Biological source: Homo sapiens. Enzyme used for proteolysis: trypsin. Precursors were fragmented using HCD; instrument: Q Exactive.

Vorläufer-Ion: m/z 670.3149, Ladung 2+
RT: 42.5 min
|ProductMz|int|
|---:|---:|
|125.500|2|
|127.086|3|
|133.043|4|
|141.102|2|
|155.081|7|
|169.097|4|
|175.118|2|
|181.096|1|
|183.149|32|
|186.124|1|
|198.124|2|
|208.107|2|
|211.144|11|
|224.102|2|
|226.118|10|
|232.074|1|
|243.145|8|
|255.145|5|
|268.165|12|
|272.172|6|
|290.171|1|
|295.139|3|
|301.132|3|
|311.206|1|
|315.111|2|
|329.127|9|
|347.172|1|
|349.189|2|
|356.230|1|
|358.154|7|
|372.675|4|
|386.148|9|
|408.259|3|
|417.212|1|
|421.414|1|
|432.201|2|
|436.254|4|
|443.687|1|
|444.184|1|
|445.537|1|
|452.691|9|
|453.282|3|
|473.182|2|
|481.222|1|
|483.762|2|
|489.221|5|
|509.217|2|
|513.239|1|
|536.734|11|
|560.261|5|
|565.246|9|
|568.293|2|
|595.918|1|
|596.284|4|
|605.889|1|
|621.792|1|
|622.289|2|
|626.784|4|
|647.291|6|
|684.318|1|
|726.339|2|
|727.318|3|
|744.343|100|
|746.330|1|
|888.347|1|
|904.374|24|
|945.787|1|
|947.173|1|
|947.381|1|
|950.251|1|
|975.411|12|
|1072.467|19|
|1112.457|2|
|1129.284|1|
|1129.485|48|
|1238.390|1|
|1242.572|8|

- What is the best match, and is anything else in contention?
  PLGPAC[Carbamidomethyl]PSAGC[Carbamidomethyl]PR 99%

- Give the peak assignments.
  * 175.118 = y1
* 272.172 = y2
* 432.201 = y3
* 489.221 = y4
* 560.261 = y5
* 647.291 = y6
* 744.343 = y7
* 372.675 = y7++
* 904.374 = y8
* 452.691 = y8++
* 975.411 = y9
* 1072.467 = y10
* 536.734 = y10++
* 1129.485 = y11
* 565.246 = y11++
* 1242.572 = y12
* 621.792 = y12++
* 211.144 = b2
* 268.165 = b3
* 436.254 = b5
* 596.284 = b6
* 255.145 = y2-NH3
* 726.339 = y7-H2O
* 727.318 = y7-NH3
* 443.687 = y8-H2O++
* 1112.457 = y11-NH3
* 183.149 = a2
* 408.259 = a5
* 568.293 = a6
* 127.086 = int(GP-CO)
* 141.102 = int(PA-CO)
* 155.081 = int(GP)
* 169.097 = int(PA)
* 226.118 = int(GPA)
* 232.074 = int(AC[Carbamidomethyl])
* 315.111 = int(GC[Carbamidomethyl]P)
* 329.127 = int(PAC[Carbamidomethyl])
* 386.148 = int(GPAC[Carbamidomethyl])
* 473.182 = int(PSAGC[Carbamidomethyl])
* 133.043 = C(cam) immonium

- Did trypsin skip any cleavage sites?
  None present.

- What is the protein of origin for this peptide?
  Solute carrier family 15 member 3 (SLC15A3, Q8IY34), residues 138 to 150.

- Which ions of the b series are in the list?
  b2, b3, b5 and b6.

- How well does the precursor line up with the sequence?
  Calculated m/z: 670.3159; error: -1.5 ppm.